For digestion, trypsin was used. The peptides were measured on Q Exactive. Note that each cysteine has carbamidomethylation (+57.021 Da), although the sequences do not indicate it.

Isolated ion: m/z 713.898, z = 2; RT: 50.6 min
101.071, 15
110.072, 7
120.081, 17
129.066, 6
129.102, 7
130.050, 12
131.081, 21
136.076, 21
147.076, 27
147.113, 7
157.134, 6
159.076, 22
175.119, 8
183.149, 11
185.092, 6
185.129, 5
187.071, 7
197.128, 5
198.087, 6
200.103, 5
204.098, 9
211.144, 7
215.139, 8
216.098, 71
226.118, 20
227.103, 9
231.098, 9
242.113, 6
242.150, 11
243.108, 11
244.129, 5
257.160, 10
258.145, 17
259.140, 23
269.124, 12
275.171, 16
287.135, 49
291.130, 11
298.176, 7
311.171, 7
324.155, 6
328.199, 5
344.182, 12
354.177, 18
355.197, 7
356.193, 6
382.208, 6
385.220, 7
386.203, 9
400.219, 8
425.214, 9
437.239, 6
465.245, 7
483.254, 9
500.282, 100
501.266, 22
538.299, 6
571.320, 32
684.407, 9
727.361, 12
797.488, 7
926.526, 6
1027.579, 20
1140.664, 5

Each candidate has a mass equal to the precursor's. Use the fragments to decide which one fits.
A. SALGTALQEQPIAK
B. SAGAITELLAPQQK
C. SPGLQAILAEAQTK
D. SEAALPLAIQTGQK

B (SAGAITELLAPQQK). How many b and y ions match? 4 for A, 14 for B, 5 for C and 2 for D.

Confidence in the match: 0.99
Fragment annotation: imm(Q) = 101.071 | AG internal = 129.066 | y1-H2O+ = 129.102 | a2+ = 131.081 | y1+ = 147.113 | AI-CO internal = 157.134 | b2+ = 159.076 | AI internal = 185.129 | IT-H2O internal = 197.128 | b3-H2O+ = 198.087 | AGA internal = 200.103 | IT internal = 215.139 | b3+ = 216.098 | PQ internal = 226.118 | TE internal = 231.098 | GAI internal = 242.150 | y2-H2O+ = 257.160 | y2-NH3+ = 258.145 | a4+ = 259.140 | b4-H2O+ = 269.124 | y2+ = 275.171 | b4+ = 287.135 | ITE internal = 344.182 | PQQ internal = 354.177 | b5-H2O+ = 382.208 | y3-H2O+ = 385.220 | y3-NH3+ = 386.203 | b5+ = 400.219 | APQQ internal = 425.214 | b6-H2O+ = 483.254 | y4+ = 500.282 | b6+ = 501.266 | y5+ = 571.320 | y6+ = 684.407 | y7+ = 797.488 | y8+ = 926.526 | y9+ = 1027.579 | y10+ = 1140.664